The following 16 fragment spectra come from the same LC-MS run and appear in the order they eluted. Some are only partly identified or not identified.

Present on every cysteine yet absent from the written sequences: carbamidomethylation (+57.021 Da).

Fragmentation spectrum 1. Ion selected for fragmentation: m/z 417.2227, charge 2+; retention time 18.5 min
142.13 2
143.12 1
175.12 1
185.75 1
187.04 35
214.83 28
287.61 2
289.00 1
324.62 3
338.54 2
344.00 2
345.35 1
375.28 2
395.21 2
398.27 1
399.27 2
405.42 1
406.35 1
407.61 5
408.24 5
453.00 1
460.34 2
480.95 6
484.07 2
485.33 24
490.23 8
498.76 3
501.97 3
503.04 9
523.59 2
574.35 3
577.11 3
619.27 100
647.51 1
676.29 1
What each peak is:
| m/z | ion |
|---|---|
| 490.23 | y4 |
| 619.27 | y5 +E |
| 214.83 | b2 +TI |
| 344.00 | b3 +E |
| 187.04 | a2 |
| 408.24 | precursor-H2O++ |
Candidates, best first:
  TIEDSLR - 30%
  ITEDTVR - 15%
Measured neutral mass: 832.431 Da

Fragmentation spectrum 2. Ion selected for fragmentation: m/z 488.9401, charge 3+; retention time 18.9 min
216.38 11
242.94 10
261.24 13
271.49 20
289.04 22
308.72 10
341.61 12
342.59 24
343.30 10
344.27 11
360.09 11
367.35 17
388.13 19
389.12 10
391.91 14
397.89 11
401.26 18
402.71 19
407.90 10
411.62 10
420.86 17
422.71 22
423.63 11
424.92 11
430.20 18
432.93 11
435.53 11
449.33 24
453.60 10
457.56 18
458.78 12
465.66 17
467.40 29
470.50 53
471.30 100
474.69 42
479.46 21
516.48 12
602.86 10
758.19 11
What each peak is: no ion series assigned
Candidates, best first: none found
Measured neutral mass: 1463.798 Da

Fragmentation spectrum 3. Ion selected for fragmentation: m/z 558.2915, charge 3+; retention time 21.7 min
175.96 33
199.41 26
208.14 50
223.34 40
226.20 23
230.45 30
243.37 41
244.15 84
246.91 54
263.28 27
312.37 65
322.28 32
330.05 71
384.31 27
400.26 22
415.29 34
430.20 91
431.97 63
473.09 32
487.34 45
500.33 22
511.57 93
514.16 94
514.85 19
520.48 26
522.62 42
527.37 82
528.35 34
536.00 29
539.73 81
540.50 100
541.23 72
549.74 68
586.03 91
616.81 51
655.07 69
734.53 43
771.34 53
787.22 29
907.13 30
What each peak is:
| m/z | ion |
|---|---|
| 244.15 | y2 +PK |
| 400.26 | y4 +GV |
| 487.34 | y5 +S |
| 415.29 | y8++ +NLD |
| 527.37 | b4 |
| 226.20 | y2-H2O |
| 500.33 | y10-H2O++ |
| 223.34 | a2 |
| 528.35 | b4 13C |
Candidates, best first:
  HLIYETSNLDSGVPK - 90%
Mass error: +3.5 ppm
Cleavages seen: 5 of 14
Measured neutral mass: 1671.853 Da

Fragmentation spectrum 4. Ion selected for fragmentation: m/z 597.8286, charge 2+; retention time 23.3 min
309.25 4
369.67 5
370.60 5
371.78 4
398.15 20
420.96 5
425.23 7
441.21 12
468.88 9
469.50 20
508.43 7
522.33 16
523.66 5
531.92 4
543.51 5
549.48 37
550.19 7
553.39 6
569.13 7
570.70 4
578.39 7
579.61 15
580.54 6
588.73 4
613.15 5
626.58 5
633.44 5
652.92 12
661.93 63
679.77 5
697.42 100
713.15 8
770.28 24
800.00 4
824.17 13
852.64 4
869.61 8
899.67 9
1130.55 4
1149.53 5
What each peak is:
| m/z | ion |
|---|---|
| 770.28 | y7 |
| 869.61 | y8 +V |
| 425.23 | b4 |
| 522.33 | b5 +P |
| 441.21 | y4-H2O |
| 852.64 | y8-NH3 |
| 309.25 | b3-NH3 |
Candidates, best first:
  NPNVPDVQLAK - 45%
Measured neutral mass: 1193.643 Da

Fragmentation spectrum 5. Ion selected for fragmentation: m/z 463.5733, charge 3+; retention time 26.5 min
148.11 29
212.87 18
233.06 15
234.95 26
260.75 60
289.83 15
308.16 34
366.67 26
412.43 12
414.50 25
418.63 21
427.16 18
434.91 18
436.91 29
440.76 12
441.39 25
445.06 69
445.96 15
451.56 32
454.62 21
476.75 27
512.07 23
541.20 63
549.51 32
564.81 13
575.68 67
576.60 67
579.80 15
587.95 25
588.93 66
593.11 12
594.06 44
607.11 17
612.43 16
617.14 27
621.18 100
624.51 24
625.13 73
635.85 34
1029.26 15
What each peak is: no ion series assigned
Candidates, best first: none found
Measured neutral mass: 1387.698 Da

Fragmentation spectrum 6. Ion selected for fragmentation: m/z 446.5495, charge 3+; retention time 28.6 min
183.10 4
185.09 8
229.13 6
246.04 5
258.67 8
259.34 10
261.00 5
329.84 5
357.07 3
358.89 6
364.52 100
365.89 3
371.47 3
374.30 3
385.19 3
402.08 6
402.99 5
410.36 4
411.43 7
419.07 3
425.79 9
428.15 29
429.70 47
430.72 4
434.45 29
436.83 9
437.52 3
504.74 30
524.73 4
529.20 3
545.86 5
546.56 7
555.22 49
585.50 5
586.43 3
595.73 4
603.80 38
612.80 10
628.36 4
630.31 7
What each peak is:
| m/z | ion |
|---|---|
| 504.74 | y8++ |
| 555.22 | y9++ +T |
| 612.80 | y10++ +D |
| 229.13 | b2 +LD |
| 603.80 | y10-H2O++ |
Candidates, best first:
  LDTPTFFHGM[Oxidation]R - 60%
Measured neutral mass: 1336.627 Da

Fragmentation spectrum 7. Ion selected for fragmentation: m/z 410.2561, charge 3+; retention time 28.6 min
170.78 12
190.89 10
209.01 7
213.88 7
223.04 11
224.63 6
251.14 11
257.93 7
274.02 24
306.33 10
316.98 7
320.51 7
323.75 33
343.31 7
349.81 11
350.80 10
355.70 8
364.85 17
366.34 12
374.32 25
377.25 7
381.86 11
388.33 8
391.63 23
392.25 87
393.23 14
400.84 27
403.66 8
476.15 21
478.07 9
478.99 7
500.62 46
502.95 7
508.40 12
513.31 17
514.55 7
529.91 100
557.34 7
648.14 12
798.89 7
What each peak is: no ion series assigned
Candidates, best first: not identified
Measured neutral mass: 1227.746 Da

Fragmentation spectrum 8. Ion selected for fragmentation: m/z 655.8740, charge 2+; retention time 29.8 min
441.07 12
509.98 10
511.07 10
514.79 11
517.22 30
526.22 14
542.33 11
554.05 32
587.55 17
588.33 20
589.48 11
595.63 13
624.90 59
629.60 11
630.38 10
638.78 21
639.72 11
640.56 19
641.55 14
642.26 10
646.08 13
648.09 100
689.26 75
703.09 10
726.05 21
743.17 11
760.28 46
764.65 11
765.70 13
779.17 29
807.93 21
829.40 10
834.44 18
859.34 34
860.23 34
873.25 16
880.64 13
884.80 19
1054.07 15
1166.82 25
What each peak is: no ion series assigned
Candidates, best first: unassigned
Measured neutral mass: 1309.733 Da

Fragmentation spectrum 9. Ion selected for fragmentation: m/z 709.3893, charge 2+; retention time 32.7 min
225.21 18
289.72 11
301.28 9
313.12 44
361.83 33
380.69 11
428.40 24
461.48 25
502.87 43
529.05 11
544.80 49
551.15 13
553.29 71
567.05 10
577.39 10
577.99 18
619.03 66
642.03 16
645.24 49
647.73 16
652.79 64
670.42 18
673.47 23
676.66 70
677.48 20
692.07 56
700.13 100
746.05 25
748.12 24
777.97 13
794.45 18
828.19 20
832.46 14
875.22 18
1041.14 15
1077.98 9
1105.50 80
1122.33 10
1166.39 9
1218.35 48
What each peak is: no ion series assigned
Candidates, best first: unknown
Measured neutral mass: 1416.764 Da

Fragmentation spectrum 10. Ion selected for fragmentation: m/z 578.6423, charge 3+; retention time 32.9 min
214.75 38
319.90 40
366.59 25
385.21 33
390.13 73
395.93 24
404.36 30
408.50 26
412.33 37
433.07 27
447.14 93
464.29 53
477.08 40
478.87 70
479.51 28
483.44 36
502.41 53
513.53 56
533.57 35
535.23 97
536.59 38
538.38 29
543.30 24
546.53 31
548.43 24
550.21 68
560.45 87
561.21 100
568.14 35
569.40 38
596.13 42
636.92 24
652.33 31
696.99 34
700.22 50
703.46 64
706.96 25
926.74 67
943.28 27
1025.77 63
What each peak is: no ion series assigned
Candidates, best first: not identified
Measured neutral mass: 1732.905 Da

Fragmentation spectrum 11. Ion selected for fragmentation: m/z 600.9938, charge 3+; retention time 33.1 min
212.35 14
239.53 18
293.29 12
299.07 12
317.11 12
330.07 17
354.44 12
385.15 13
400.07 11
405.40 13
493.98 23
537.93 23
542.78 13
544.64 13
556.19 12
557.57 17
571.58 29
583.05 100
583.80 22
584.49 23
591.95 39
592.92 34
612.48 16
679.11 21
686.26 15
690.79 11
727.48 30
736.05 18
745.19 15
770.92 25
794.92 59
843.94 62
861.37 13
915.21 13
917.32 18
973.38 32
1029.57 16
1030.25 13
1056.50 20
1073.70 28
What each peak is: no ion series assigned
Candidates, best first: none found
Measured neutral mass: 1799.960 Da

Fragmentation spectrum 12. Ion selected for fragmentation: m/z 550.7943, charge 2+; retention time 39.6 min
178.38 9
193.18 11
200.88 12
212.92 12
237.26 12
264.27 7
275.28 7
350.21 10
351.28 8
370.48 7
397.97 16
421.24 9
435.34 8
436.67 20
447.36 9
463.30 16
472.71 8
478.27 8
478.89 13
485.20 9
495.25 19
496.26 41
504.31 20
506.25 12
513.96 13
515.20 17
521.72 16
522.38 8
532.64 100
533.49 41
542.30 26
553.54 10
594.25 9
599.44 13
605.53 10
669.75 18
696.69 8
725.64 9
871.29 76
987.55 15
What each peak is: no ion series assigned
Candidates, best first: none found
Measured neutral mass: 1099.574 Da

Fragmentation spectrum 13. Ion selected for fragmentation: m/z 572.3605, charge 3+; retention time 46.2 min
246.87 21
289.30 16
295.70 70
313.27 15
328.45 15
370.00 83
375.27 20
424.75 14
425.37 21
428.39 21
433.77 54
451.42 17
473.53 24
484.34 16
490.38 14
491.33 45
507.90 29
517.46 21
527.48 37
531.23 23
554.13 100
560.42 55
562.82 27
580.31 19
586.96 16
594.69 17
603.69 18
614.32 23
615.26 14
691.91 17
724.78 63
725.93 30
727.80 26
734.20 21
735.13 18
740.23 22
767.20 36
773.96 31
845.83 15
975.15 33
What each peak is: no ion series assigned
Candidates, best first: none found
Measured neutral mass: 1714.060 Da

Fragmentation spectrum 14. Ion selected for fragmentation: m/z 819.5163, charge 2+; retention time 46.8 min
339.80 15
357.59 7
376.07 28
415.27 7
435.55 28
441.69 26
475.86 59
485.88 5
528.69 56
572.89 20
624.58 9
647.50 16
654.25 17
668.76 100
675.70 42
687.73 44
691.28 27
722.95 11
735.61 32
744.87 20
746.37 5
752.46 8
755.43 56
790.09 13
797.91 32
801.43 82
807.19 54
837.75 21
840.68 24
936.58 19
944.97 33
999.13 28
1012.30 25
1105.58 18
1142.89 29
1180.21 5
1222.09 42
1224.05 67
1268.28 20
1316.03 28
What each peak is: no ion series assigned
Candidates, best first: unassigned
Measured neutral mass: 1637.018 Da

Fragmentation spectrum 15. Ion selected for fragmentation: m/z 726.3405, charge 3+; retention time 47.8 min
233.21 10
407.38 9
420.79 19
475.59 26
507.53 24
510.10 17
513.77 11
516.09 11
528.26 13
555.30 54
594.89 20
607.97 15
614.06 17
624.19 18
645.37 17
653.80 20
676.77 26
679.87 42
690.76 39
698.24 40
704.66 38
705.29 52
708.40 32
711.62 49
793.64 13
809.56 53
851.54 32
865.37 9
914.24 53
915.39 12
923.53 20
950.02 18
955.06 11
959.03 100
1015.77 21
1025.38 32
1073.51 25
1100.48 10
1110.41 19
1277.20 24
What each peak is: no ion series assigned
Candidates, best first: none found
Measured neutral mass: 2176.000 Da

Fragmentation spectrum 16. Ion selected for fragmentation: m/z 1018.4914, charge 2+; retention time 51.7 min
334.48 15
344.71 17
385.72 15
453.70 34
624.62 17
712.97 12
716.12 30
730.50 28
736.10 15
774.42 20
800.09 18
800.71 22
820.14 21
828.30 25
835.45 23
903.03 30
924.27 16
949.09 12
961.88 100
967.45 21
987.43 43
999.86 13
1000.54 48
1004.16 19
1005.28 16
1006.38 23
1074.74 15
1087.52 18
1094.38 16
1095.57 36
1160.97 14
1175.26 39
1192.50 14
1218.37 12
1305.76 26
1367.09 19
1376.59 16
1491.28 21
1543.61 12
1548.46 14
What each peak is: no ion series assigned
Candidates, best first: no confident match
Measured neutral mass: 2034.968 Da

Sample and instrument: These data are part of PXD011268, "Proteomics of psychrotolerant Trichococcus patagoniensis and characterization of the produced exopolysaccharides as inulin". The sample analysed here came from Trichococcus patagoniensis. Conditions of this sample: strain: DSM 18806T; material: cells; treatment: growth at 30 °C; extract: French press lysate, in-gel tryptic digest; fraction: gel slice d. Digestion was done with trypsin. Instrument: LTQ Orbitrap; fragmentation: CID. MS2 resolution: low (0.5 m/z tolerance).